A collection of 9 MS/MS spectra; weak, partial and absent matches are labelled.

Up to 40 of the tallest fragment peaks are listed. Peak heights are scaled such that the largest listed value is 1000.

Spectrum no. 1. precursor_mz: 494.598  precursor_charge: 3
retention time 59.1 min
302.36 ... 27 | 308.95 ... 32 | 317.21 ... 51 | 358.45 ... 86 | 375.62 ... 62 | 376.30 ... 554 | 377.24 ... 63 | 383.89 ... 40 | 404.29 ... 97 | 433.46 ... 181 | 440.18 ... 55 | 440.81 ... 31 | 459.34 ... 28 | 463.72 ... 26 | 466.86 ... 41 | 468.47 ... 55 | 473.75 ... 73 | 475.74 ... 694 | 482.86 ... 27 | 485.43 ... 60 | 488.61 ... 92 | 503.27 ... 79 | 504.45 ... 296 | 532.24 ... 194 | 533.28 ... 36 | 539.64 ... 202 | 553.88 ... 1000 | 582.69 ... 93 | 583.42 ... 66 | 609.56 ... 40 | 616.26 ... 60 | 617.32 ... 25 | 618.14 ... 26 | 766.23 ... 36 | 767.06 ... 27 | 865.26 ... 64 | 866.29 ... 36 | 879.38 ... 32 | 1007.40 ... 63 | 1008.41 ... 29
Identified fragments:
317.21: b1
376.30: y1
377.24: y1 iso1
404.29: b2
488.61: precursor-H2O+++
504.45: y2 or y5++
539.64: y6++
553.88: b7++
583.42: y7++
Ranking:
1. [TMT6plex]-SSALFY[Phospho]QK[TMT6plex] (possible)

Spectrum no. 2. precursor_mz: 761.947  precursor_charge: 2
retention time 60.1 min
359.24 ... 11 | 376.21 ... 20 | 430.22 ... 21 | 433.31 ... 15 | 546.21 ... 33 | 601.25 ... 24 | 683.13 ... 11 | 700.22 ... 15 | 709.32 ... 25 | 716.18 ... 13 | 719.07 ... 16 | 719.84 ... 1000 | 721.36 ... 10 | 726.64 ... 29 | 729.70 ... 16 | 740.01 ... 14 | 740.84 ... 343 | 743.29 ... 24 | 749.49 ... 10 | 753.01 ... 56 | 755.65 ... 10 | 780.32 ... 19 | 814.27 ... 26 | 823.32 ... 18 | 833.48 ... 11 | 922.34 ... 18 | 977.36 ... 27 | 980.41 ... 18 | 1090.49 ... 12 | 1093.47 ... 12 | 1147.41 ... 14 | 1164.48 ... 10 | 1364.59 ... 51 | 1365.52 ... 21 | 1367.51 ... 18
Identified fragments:
376.21: y1
430.22: b2
546.21: y3
709.32: y4
753.01: precursor-H2O++
814.27: b6
977.36: b7
Ranking:
1. [TMT6plex]-AEIAAEYGIK[TMT6plex] (probable)
Modified residues: a TMT 6/10/11-plex tag on the N-terminus and a TMT 6/10/11-plex tag on K10 | Intensity explained: 10%

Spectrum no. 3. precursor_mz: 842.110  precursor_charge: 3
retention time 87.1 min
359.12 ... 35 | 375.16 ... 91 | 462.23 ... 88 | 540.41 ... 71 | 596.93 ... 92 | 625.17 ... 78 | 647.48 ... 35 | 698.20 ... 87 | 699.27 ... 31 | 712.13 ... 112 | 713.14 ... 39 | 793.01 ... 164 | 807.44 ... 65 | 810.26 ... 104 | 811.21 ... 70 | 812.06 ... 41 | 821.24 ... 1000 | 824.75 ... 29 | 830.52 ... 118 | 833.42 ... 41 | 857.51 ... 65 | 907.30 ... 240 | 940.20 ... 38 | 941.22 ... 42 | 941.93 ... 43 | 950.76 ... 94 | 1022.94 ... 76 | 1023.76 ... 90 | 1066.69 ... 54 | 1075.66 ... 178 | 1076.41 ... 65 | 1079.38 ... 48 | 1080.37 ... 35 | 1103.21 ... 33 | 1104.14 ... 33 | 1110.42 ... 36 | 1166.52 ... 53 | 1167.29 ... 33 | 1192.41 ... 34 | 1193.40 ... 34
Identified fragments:
359.12: b1
375.16: y3
462.23: y4
596.93: b9++
625.17: y5
647.48: b10++
698.20: b4
699.27: b4 iso1
712.13: y6
713.14: y6 iso1
793.01: b12++
857.51: b13++
907.30: b14++
940.20: y8
950.76: b15++
1022.94: b16-H2O++
1075.66: b17++
1079.38: b8
1080.37: b8 iso1
1103.21: y9
1166.52: b19-H2O++
1192.41: b9
Ranking:
1. [TMT6plex]-EPLEPNGIITQYEVSYSSIR (confident)
Modified residues: a TMT 6/10/11-plex tag on the N-terminus | Intensity explained: 47%

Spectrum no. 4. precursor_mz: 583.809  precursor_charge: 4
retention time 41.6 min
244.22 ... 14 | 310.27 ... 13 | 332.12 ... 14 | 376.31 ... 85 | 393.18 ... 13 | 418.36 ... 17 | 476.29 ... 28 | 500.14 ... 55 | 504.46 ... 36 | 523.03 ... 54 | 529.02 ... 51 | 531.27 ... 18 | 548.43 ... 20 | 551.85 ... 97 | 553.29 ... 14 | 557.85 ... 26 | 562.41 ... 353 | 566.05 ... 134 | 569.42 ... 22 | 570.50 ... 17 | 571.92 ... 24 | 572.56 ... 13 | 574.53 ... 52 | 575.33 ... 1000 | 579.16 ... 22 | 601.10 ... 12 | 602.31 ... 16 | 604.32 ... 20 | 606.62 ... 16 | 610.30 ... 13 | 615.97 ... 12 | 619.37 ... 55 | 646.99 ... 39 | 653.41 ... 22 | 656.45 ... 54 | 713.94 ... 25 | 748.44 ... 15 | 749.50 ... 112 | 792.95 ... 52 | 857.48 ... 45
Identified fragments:
376.31: y1
504.46: y2
551.85: y8-H2O++
619.37: y3
656.45: b10++
713.94: b11++
749.50: b12++
792.95: b13++
857.48: b14++
Ranking:
1. [TMT6plex]-RPEAVQNTSVDASEDQK[TMT6plex] (confident)
Modified residues: a TMT 6/10/11-plex tag on the N-terminus and a TMT 6/10/11-plex tag on K17 | Intensity explained: 21%

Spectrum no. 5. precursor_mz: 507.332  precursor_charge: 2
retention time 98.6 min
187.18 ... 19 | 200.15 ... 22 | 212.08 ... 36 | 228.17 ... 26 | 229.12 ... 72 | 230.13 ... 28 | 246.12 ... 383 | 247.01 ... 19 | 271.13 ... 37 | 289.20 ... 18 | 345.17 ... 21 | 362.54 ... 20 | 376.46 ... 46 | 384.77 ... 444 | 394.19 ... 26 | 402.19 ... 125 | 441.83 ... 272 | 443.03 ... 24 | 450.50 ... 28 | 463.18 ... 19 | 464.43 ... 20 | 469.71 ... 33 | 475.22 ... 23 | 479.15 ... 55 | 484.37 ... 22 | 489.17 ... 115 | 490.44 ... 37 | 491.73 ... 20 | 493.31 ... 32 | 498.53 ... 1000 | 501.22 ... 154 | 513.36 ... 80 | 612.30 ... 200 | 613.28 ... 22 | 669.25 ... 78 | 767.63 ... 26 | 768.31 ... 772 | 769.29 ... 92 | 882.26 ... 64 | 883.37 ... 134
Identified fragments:
228.17: y2-H2O
229.12: y2-NH3
246.12: y2
498.53: precursor-H2O++
768.31: b5
769.29: b5 iso1
Ranking:
1. [TMT6plex]-LAQIIQV (possible)

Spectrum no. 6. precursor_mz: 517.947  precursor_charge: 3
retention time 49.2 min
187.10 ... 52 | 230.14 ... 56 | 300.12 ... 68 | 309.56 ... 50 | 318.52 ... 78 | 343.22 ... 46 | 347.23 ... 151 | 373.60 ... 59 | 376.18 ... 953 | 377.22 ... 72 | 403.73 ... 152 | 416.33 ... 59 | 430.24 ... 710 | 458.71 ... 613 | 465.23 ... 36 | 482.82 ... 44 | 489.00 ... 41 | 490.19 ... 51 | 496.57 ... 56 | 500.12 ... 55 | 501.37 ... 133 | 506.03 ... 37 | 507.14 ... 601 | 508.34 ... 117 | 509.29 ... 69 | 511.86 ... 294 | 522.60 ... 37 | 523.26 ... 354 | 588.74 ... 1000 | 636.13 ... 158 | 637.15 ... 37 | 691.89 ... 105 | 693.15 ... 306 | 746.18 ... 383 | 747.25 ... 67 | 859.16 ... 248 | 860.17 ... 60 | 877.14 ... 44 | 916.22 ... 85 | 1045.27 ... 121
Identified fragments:
318.52: y3++
347.23: y4++
373.60: b5++
376.18: y1
377.22: y1 iso1
403.73: y5++
430.24: b6++
458.71: b7++
489.00: b2
490.19: y2-NH3
496.57: y7++
507.14: y2
511.86: precursor-H2O+++
523.26: b8++
588.74: b9++
636.13: y3
637.15: y3 iso1
693.15: y4
746.18: b5
747.25: b5 iso1
859.16: b6
860.17: b6 iso1
916.22: b7
1045.27: b8
Ranking:
1. [TMT6plex]-MQAGEIGEMK[TMT6plex] (confident)
Modified residues: a TMT 6/10/11-plex tag on the N-terminus and a TMT 6/10/11-plex tag on K10 | Intensity explained: 87%

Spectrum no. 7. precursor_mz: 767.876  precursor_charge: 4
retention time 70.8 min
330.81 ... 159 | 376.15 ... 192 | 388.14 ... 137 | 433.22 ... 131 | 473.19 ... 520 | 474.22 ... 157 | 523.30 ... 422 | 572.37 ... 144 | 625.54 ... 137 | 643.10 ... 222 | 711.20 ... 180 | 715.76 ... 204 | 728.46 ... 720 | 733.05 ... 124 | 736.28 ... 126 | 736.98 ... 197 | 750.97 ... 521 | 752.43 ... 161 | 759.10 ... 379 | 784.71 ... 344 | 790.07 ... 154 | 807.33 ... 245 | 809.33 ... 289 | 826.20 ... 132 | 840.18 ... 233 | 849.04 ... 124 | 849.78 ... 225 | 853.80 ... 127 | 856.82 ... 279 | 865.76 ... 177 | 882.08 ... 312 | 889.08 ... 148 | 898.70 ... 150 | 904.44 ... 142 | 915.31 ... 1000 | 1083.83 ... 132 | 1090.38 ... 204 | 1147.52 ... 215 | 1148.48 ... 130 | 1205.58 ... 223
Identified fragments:
330.81: y3++
376.15: y1
388.14: y4++
523.30: y2
643.10: b4
728.46: y10++
750.97: b11++
784.71: y11++
807.33: b12++
853.80: y12++
882.08: y13++
889.08: b13++
904.44: y21+++
1083.83: y16++
1090.38: b17++
1147.52: b18++
1205.58: y8
Ranking:
1. [TMT6plex]-QAVDFLC[Carbamidomethyl]NEGHIYSTVDDDHFK[TMT6plex] (confident)
Modified residues: a TMT 6/10/11-plex tag on the N-terminus, carbamidomethylation on C7 and a TMT 6/10/11-plex tag on K22 | Intensity explained: 45%

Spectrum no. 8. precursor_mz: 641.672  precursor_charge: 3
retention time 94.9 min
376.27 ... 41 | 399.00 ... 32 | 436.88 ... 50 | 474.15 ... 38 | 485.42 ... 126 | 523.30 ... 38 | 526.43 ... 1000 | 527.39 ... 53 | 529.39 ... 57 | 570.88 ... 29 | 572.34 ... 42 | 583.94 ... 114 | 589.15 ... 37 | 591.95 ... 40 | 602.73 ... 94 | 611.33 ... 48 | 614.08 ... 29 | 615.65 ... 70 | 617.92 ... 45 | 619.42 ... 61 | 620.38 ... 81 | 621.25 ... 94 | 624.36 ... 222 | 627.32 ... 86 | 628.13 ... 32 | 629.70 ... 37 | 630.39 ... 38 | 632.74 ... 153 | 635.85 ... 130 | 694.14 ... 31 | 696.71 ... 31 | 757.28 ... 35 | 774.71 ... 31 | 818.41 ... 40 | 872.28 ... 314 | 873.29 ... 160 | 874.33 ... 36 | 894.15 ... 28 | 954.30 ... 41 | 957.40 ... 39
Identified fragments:
474.15: b2
485.42: b6++
526.43: y9++
583.94: y10++
635.85: precursor-H2O+++
818.41: b12++
872.28: b5
873.29: b5 iso1
Ranking:
1. [TMT6plex]-LMPWDPPYYSGVIR (probable)
Modified residues: a TMT 6/10/11-plex tag on the N-terminus | Intensity explained: 52%

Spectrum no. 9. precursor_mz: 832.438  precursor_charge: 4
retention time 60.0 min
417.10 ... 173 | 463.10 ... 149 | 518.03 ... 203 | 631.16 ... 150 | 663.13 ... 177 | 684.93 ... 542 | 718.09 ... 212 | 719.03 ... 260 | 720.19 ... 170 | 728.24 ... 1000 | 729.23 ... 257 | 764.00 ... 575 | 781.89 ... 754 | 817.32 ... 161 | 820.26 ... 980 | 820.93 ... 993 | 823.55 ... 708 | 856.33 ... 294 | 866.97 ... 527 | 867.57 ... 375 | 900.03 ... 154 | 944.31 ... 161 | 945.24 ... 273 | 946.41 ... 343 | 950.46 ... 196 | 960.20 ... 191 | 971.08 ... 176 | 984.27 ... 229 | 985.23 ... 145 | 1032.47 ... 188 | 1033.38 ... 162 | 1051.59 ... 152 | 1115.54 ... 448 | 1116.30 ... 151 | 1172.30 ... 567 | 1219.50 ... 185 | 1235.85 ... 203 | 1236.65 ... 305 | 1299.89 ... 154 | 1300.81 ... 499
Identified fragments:
417.10: y3
518.03: y4
631.16: y5
684.93: b10++
728.24: y6
729.23: y6 iso1
764.00: b12++
820.93: b13++
856.33: y7
950.46: b15++
984.27: y8
985.23: y8 iso1
1051.59: b17++
1115.54: b18++
1172.30: b19++
1235.85: b20++
1299.89: b21++
Ranking:
1. [TMT6plex]-RQPSISDQQVSALPYSDQIQQPLTNQR (probable)
Modified residues: a TMT 6/10/11-plex tag on the N-terminus | Intensity explained: 46%

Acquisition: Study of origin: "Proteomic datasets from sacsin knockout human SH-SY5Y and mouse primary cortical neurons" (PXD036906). Species sampled: Mus musculus. Enzymatic digestion was performed using trypsin. Fragmentation = CID. Fragment masses are of low resolution, good to about 0.5 m/z.